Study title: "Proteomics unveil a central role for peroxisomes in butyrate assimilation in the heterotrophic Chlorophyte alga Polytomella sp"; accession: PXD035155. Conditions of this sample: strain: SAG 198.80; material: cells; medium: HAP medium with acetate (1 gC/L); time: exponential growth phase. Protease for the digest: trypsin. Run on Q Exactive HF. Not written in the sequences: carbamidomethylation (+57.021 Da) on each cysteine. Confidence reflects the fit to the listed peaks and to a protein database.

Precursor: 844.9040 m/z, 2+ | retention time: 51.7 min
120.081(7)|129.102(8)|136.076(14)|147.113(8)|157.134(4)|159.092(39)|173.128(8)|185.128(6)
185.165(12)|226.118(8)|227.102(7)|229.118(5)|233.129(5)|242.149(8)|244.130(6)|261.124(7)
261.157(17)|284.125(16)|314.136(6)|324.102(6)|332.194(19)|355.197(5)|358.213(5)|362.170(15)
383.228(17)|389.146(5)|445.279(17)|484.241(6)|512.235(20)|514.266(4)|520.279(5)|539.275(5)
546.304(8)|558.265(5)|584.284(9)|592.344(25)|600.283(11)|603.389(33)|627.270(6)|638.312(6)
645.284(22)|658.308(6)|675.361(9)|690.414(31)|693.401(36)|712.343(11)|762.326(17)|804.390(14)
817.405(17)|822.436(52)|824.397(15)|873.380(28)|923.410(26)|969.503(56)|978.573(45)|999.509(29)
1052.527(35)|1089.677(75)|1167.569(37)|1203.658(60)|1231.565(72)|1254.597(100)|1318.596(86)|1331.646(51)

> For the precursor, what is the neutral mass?
1687.793 Da, found by subtracting 1.00728 from the m/z and multiplying the difference by 2.

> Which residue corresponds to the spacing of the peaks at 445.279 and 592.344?
The residue mass of phenylalanine (F) is 147.068, which matches the gap of 147.065.

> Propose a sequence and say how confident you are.
IAWSDM(ox)FETFLANK 99%

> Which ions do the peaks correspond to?
120.081 = immonium F, 129.102 = y1-H2O, 147.113 = y1, 157.134 = a2, 159.092 = immonium W, 185.128 = b2, 244.130 = y2-NH3, 261.157 = y2, 332.194 = y3, 389.146 = int WSD, 445.279 = y4, 592.344 = y5, 822.436 = y7, 969.503 = y8, 1167.569 = y10-CH4SO, 1231.565 = y10, 1254.597 = y11-CH4SO, 1318.596 = y11

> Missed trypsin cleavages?
There are none.